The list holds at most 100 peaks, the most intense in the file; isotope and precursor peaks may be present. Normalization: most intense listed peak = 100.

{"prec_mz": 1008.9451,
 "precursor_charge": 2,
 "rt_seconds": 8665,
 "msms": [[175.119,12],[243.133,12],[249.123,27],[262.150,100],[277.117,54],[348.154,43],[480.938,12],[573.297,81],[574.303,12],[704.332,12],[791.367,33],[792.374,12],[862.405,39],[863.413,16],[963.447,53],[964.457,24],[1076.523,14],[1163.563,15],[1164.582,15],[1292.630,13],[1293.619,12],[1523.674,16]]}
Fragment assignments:
* 175.12 = y1 +R
* 262.15 = y2 +S
* 573.30 = y5 +PVD
* 704.33 = y6 +M
* 791.37 = y7 +S
* 862.41 = y8 +A
* 963.45 = y9 +T
* 1076.52 = y10 +L
* 1163.56 = y11 +S
* 1292.63 = y12 +E
* 277.12 = b2 +FE
* 348.15 = b3 +A
* 249.12 = a2
* 574.30 = y5 isotope
* 792.37 = y7 isotope
* 863.41 = y8 isotope
* 964.46 = y9 isotope
Possible identities:
  FEAFDDESLTASMPVDSR (high)
Modified residues: none | Molecular formula: C86H129N21O33S | Theoretical neutral mass: 2015.8782 Da | Precursor mass error: -1.3 ppm | Matched intensity: 89% | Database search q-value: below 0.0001 | Residues the ladder does not order: F1-E2, F4-D6, P14-D16

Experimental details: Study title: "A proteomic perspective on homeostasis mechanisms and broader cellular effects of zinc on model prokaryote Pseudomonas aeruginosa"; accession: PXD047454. Sample origin: Pseudomonas aeruginosa PAO1. The sample: material: cells; medium: M9 minimal medium; time: 16 h (mid-log phase). Protease for the digest: trypsin. Recorded on Q Exactive.